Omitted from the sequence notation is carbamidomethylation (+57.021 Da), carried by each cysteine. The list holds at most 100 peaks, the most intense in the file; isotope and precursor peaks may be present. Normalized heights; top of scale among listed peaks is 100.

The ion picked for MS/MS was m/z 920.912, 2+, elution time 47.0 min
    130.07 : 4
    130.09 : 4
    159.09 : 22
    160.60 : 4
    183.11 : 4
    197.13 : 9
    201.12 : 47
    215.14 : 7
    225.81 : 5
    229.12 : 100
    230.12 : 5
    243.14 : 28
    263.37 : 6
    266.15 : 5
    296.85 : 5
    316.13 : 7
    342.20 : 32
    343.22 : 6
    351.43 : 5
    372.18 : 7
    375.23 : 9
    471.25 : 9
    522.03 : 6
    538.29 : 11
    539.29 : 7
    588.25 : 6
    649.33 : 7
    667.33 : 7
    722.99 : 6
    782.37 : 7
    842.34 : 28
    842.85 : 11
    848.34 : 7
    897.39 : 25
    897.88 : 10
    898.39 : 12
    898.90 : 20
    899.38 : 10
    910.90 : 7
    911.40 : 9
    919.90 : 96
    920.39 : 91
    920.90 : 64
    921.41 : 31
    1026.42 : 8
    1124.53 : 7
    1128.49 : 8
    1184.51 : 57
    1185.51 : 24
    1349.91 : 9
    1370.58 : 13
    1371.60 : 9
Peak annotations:
375.23	y3
538.29	y4
667.33	y5
782.37	y6
897.39	y7
1026.42	y8
1184.51	y10
1370.58	y11
229.12	b2
342.20	b3
471.25	b4
130.09	y1-NH3
649.33	y5-H2O
201.12	a2
215.14	int. EL-CO
243.14	int. EL
316.13	int. EW
159.09	W immonium
230.12	b2 iso1
539.29	y4 iso1
898.39	y7 iso1
1185.51	y10 iso1
Proposed peptide: VELEWGTEDDEYLDK
Conf.: near certain
Competing matches: -
Modified residues: none | Chemical formula: C81H117N17O32 | Calculated mass: 1839.8051 Da | Matched intensity: 47% | Cleavages seen: 10 of 14 | Protein match: Histone deacetylase 11 (HDAC11, Q96DB2) | Observed mass: 1839.809 Da | Order not fixed by the main ion series: V1-E2, G6-T7, L13-K15

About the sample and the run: Derived from Homo sapiens. The protein sample was treated with trypsin for digestion. Fragmentation = HCD.